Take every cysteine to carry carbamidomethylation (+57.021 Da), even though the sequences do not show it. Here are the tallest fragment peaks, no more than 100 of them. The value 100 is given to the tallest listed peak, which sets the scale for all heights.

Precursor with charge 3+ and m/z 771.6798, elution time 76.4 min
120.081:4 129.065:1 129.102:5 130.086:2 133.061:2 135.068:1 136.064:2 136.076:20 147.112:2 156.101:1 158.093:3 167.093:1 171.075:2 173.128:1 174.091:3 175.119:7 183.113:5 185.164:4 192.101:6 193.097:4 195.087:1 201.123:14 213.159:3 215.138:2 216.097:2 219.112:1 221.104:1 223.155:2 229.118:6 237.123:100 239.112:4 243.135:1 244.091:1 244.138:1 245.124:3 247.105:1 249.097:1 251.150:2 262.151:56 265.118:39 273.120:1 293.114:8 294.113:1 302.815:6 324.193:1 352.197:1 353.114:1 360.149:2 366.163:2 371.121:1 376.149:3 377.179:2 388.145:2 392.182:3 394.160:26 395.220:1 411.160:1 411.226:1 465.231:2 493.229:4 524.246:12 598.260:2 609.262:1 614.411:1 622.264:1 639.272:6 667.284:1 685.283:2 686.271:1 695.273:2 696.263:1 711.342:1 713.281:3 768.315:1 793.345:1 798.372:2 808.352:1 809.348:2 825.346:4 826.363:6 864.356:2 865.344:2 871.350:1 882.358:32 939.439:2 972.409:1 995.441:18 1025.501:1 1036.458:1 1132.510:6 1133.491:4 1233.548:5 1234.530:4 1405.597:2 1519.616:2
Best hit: TYEVLSTNGDTHLGGEDFDSR (firm, 99%)
Error: -0.7 ppm; Share of listed intensity explained: 80%; Organism: Proteus mirabilis; Observed mass: 2312.018 Da
Assignments: imm. F = 120.081, imm. Y = 136.076, y1-NH3 = 158.093, internal LS-CO = 173.128, y1 = 175.119, internal LS-H2O = 183.113, internal VL-CO = 185.164, internal LS = 201.123, internal VL = 213.159, internal TN = 216.097, internal TH-H2O = 221.104, internal HL-CO = 223.155, internal EV = 229.118, a2 = 237.123, internal TH = 239.112, internal GGE = 244.091, y2-H2O = 244.138, y2-NH3 = 245.124, b2-H2O = 247.105, internal HL = 251.150, y2 = 262.151, b2 = 265.118, internal TNG = 273.120, internal YE = 293.114, internal THL = 352.197, y3-NH3 = 360.149, a3 = 366.163, b3-H2O = 376.149, y3 = 377.179, internal TNGD = 388.145, internal YEV = 392.182, b3 = 394.160, internal GDTH = 411.160, a4 = 465.231, b4 = 493.229, y4 = 524.246, y5 = 639.272, y6 = 768.315, y8-H2O = 864.356, y8 = 882.358, y9 = 995.441, y10 = 1132.510, y11 = 1233.548, y13 = 1405.597

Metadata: Species listed for the study: Candida albicans and Proteus mirabilis HI4320. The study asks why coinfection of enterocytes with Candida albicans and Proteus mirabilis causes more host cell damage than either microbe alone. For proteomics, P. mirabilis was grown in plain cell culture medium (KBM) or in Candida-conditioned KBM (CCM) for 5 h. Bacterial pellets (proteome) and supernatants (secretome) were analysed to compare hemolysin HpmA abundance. Protease: trypsin. What were the spectra measured on? Q Exactive HF.